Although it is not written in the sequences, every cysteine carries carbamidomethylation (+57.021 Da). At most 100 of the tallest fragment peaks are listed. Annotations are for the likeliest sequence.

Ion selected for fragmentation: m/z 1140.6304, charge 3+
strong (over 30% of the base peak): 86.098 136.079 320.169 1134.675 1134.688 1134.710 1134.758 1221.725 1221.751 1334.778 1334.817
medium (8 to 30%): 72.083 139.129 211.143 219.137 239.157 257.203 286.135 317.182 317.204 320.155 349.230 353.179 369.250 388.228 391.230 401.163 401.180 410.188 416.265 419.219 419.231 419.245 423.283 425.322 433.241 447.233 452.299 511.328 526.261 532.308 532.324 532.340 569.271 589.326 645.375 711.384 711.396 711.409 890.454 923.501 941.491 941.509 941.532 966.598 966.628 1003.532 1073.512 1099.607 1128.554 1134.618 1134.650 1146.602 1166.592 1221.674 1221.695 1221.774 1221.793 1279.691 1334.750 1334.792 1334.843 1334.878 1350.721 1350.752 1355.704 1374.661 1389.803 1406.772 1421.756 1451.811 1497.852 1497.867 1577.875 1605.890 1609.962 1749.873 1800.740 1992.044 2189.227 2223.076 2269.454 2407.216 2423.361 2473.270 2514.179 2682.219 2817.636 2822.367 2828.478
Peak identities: 72.08 = Imm-V, 86.10 = Imm-L/I, 320.16 = b3, 353.18 = internal-PPGT, 369.25 = internal-LAAL, 391.23 = a4, 416.27 = y4, 419.23 = b4, 433.24 = internal-GYVI, 532.31 = b5, 589.33 = b6, 923.50 = b10-H2O, 941.51 = b10, 966.60 = y9, 1134.62 = parent-H2O^3+, 1134.71 = y11, 1166.59 = b13, 1221.73 = y12, 1279.69 = b14, 1334.82 = y13, 1350.75 = b15, 1421.76 = b16, 1497.87 = y14, 1605.89 = b18
Peptide: VGYVIGPPGTPGALAALAESTYLSPAPLLQVVAAR
Conf.: probable, 90%
Also possible: none
Modified residues: none
Molecular formula: C158H255N39O45
Theoretical neutral mass: 3418.8864 Da
Precursor error: -5.0 ppm
Explained intensity: 31%
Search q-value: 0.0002
From protein: Aminotransferase class I/classII large domain-containing protein (SGL43_02451, A0ABN8UYR5)
Protein's organism: Streptomyces globisporus
Precursor neutral mass: 3418.869 Da
Order not fixed by the main ion series: V1-Y3, P7-T10, P11-A13, L17-A18, E19-T21, P25-A26, P27-V31, V32-R35

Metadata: The biological material was derived from Streptomyces globisporus. Sample conditions: material: mycelium; setting: rhizosphere isolate of wild medicinal plants; medium: ISP-4 broth; time: 3 days growth; extract: intracellular proteins, tryptic digest. Proteins were proteolysed with trypsin. Measurements were performed with TripleTOF 5600 as the instrument.